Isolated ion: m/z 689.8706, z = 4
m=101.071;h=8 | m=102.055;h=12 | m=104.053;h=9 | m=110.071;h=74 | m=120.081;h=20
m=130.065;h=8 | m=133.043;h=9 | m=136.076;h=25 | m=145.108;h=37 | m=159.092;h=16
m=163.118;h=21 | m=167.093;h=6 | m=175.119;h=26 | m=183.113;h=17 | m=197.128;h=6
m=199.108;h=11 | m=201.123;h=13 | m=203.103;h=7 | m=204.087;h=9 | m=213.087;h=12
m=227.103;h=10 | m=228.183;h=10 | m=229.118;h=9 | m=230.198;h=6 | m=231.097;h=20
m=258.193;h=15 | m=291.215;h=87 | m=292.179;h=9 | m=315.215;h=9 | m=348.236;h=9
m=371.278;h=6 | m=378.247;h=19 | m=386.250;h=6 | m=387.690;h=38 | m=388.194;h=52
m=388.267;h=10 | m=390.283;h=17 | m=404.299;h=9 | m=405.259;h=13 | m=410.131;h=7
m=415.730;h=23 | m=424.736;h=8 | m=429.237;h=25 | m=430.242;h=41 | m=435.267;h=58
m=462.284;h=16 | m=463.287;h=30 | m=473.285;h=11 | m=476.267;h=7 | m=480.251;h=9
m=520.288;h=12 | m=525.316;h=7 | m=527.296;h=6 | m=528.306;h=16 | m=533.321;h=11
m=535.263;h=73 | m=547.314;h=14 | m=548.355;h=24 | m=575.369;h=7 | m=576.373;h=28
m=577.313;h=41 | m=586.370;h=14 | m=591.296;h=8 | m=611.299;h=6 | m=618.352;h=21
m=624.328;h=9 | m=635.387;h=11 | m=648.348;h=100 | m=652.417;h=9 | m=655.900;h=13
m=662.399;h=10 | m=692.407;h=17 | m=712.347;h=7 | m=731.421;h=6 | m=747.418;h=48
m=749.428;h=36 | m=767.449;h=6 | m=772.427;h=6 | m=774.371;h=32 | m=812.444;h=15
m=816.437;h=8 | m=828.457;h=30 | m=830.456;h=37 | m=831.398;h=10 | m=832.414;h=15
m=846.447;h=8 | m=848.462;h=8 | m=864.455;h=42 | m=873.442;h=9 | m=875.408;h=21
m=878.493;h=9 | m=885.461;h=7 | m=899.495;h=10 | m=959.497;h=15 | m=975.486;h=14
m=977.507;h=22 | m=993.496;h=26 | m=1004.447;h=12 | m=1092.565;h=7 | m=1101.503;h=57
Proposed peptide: (itraq4)-FHVMDVQGSTEASAIK(itraq4)DYVVK(itraq4)
Confidence in the match: 99%
PTMs: an iTRAQ 4-plex tag on the N-terminus, an iTRAQ 4-plex tag on K16 and an iTRAQ 4-plex tag on K21; Elemental formula: C115[13C]9H198N29[15N]3O36S; Precursor mass error: -1.7 ppm; Cleavages seen: 11 of 20; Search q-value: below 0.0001; Organism: Mus musculus; Neutral mass: 2755.453 Da; Order not shown by the fragments: M4-D5, G8-A12, S13-K16, Y18-V19
Labelled peaks: y1 at 291.215 | immonium H at 110.071 | b5^2 at 387.690 | cleaved tag at 145.108 | y5-18 at 749.428 | b5 at 774.371 | b2 at 429.237 | immonium Y at 136.076 | immonium F at 120.081 | y2 at 390.283 | b3 at 528.306 | y9^2 at 655.900 | immonium E at 102.055 | y4-17 at 635.387 | y4 at 652.417 | y14^2 at 878.493 | b1 at 292.179 | b6 at 873.442 | immonium M at 104.053 | immonium Q at 101.071 | y5 at 767.449

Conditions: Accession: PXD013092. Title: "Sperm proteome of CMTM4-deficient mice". Sample: Mus musculus. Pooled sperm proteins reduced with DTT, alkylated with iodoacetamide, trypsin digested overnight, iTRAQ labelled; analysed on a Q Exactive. Conditions of this sample: material: sperm; itraq mix: Cmtm4 knockout and wild type. Proteins were digested with trypsin. Spectrometer: Q Exactive.